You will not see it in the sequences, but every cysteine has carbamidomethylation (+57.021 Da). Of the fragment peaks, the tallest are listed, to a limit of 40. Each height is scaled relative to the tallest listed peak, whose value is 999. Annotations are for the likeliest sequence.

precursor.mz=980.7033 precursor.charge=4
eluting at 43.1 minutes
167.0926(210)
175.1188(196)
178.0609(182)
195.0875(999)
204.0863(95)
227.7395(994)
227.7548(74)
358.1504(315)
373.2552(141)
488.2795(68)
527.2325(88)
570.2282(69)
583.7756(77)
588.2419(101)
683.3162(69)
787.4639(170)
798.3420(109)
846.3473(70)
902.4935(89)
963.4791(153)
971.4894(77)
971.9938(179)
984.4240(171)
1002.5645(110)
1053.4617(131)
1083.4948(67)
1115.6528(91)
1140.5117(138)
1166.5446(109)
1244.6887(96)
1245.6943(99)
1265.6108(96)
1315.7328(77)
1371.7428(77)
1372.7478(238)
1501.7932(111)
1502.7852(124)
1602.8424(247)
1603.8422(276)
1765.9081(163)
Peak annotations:
ion	m/z
b10++	527.2325
b11++	583.7756
y5+	683.3162
y6+	798.3420
y7+	984.4240
b10+	1053.4617
y8+	1083.4948
y9+	1140.5117
b11+	1166.5446
b12+	1265.6108
Peptide candidates:
1) VQAEHSESGQLVGVDLNTGEPMVAAEMGVWDNYCVK 60%
Measured neutral mass: 3918.784 Da
Probable second peptide in the scan: GHYTEGAELVDSVLDVVR (2+, m/z 979.99): y1+ 175.1188, b2+ 195.0875, b3+ 358.1504, y3+ 373.2552, y4+ 488.2795, b5+ 588.2419, y7+ 787.4639, y8+ 902.4935, y13+ 1371.7428

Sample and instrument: For digestion, trypsin was used. Fragmentation was carried out by HCD.